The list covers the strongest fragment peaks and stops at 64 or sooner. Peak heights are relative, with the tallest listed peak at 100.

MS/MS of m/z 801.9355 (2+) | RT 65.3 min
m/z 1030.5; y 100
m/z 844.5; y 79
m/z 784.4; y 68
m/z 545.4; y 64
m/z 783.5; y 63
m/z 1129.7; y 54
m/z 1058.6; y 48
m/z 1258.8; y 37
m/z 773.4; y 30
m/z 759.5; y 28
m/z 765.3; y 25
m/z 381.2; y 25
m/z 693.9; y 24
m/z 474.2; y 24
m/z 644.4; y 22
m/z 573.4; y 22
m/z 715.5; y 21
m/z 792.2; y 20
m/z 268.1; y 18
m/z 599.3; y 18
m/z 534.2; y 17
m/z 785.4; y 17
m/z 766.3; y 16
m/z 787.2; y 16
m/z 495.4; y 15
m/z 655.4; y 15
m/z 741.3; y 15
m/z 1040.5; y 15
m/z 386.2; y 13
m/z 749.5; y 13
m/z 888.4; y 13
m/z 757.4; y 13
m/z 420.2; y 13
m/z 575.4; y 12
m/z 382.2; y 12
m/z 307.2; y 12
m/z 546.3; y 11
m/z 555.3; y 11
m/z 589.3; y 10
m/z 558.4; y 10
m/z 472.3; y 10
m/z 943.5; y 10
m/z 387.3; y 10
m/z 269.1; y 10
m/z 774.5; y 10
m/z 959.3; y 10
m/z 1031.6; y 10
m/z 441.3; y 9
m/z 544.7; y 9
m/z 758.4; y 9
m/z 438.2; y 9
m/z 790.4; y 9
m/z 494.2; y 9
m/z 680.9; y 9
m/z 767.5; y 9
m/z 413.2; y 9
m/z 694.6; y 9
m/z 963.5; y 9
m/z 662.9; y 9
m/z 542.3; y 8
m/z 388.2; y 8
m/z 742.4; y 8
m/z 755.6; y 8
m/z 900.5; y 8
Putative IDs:
* TDKEVSVEAVPTLSK, 99%
PTMs: none
Calculated monoisotopic mass: 1601.8512 Da
Intensity explained: 46%
Cleavages seen: 8 of 14
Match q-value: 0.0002
Neutral mass: 1601.856 Da
Ion assignments:
m/z 1030.5; y 100; assignment y10
m/z 844.5; y 79; assignment y8
m/z 784.4; y 68; assignment n/a
m/z 545.4; y 64; assignment y5
m/z 783.5; y 63; assignment n/a
m/z 1129.7; y 54; assignment y11
m/z 1058.6; y 48; assignment b10
m/z 1258.8; y 37; assignment y12
m/z 773.4; y 30; assignment n/a
m/z 759.5; y 28; assignment b7
m/z 765.3; y 25; assignment n/a
m/z 381.2; y 25; assignment n/a
m/z 693.9; y 24; assignment n/a
m/z 474.2; y 24; assignment b4
m/z 644.4; y 22; assignment y6
m/z 573.4; y 22; assignment b5
m/z 715.5; y 21; assignment y7
m/z 792.2; y 20; assignment n/a
m/z 268.1; y 18; assignment n/a
m/z 599.3; y 18; assignment n/a
m/z 534.2; y 17; assignment n/a
m/z 785.4; y 17; assignment n/a
m/z 766.3; y 16; assignment n/a
m/z 787.2; y 16; assignment n/a
m/z 495.4; y 15; assignment n/a
m/z 655.4; y 15; assignment n/a
m/z 741.3; y 15; assignment b7-H2O
m/z 1040.5; y 15; assignment b10-H2O
m/z 386.2; y 13; assignment n/a
m/z 749.5; y 13; assignment n/a
m/z 888.4; y 13; assignment b8
m/z 757.4; y 13; assignment n/a
m/z 420.2; y 13; assignment n/a
m/z 575.4; y 12; assignment n/a
m/z 382.2; y 12; assignment n/a
m/z 307.2; y 12; assignment n/a
m/z 546.3; y 11; assignment y5 13C
m/z 555.3; y 11; assignment b5-H2O
m/z 589.3; y 10; assignment n/a
m/z 558.4; y 10; assignment n/a
m/z 472.3; y 10; assignment y9++
m/z 943.5; y 10; assignment y9
m/z 387.3; y 10; assignment n/a
m/z 269.1; y 10; assignment n/a
m/z 774.5; y 10; assignment n/a
m/z 959.3; y 10; assignment n/a
m/z 1031.6; y 10; assignment y10 13C
m/z 441.3; y 9; assignment n/a
m/z 544.7; y 9; assignment n/a
m/z 758.4; y 9; assignment n/a
m/z 438.2; y 9; assignment n/a
m/z 790.4; y 9; assignment n/a
m/z 494.2; y 9; assignment n/a
m/z 680.9; y 9; assignment n/a
m/z 767.5; y 9; assignment n/a
m/z 413.2; y 9; assignment n/a
m/z 694.6; y 9; assignment n/a
m/z 963.5; y 9; assignment n/a
m/z 662.9; y 9; assignment n/a
m/z 542.3; y 8; assignment n/a
m/z 388.2; y 8; assignment n/a
m/z 742.4; y 8; assignment n/a
m/z 755.6; y 8; assignment n/a
m/z 900.5; y 8; assignment n/a

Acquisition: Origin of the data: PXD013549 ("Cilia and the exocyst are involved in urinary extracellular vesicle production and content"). The analysed material came from Canis lupus familiaris. Sample details: strain: MDCK; material: extracellular vesicles from conditioned medium; medium: MEM with 5% exosome-depleted FBS; extract: ultracentrifugation pellet, tryptic digest. Proteins were subjected to digestion with trypsin. The instrument in this experiment was LTQ Orbitrap Elite. Fragment m/z values are accurate only to about 0.5.